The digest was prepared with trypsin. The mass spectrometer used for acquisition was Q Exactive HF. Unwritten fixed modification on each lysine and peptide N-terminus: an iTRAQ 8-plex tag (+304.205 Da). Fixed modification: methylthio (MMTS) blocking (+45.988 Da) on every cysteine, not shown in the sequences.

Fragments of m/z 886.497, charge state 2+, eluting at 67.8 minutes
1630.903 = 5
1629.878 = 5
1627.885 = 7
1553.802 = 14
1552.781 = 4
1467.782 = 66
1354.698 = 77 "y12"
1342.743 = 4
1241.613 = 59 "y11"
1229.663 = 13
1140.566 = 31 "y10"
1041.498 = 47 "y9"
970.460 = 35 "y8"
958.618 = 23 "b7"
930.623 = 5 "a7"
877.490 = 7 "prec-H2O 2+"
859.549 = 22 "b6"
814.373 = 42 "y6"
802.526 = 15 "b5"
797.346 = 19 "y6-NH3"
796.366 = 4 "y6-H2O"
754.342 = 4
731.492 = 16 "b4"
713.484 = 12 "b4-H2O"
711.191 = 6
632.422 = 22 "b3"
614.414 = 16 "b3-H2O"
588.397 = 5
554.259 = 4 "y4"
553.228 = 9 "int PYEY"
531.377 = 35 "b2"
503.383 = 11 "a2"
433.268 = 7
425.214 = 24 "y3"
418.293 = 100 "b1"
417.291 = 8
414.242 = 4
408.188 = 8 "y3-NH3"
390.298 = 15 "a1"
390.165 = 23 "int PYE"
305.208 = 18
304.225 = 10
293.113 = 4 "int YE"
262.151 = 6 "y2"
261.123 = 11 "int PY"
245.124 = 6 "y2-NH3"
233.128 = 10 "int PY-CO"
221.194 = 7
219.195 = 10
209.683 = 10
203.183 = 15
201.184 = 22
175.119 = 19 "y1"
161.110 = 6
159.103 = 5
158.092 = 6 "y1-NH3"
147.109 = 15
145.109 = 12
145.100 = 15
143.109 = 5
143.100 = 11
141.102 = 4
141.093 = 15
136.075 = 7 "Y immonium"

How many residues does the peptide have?
Its length is 13 residues.

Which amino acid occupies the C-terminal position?
Residue: arginine (R).

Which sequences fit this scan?
1. LLTVAGVPYEYSR, almost certain

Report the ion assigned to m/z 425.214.
The ion y3 accounts for m/z 425.214: the last 3 residues (YSR), charge 1+.

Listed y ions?
y1, y2, y3, y4, y6, y8, y9, y10, y11 and y12.

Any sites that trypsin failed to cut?
Missed cleavages: none.